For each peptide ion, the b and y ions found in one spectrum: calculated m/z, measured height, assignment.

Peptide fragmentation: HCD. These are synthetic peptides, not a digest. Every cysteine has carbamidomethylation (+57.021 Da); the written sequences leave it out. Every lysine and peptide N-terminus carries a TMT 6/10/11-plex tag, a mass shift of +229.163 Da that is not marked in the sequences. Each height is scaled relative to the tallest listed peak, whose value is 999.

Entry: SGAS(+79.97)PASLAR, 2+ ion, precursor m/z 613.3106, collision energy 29
175.12 200 y1
246.16 40 y2
317.20 50 b1
359.24 60 y3
374.22 20 b2
445.26 40 b3
446.27 90 y4
612.26 80 b4
614.36 999 y6
780.35 40 b6
781.36 10 y7
909.42 20 y9
1051.50 30 b9

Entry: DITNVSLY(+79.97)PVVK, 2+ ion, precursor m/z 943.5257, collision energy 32
345.20 440 b1
376.28 999 y1
458.28 350 b2
475.34 370 y2
559.33 240 b3
574.41 30 y3
671.47 849 y4
673.37 480 b4
771.43 20 y11++
772.44 629 b5
859.47 280 b6
914.49 230 y5
972.56 220 b7
1027.58 120 y6
1114.61 440 y7
1213.68 90 y8
1215.59 280 b8
1327.72 70 y9
1411.71 70 b10
1428.77 90 y10
1510.78 80 b11
1541.85 30 y11

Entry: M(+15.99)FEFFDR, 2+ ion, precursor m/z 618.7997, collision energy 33
175.12 999 y1
290.15 20 y2
377.21 70 b1
437.21 20 y3
524.27 30 b2
584.28 200 y4
653.32 120 b3
713.33 30 y5
800.39 80 b4
860.39 100 y6
947.45 30 b5
1062.48 90 b6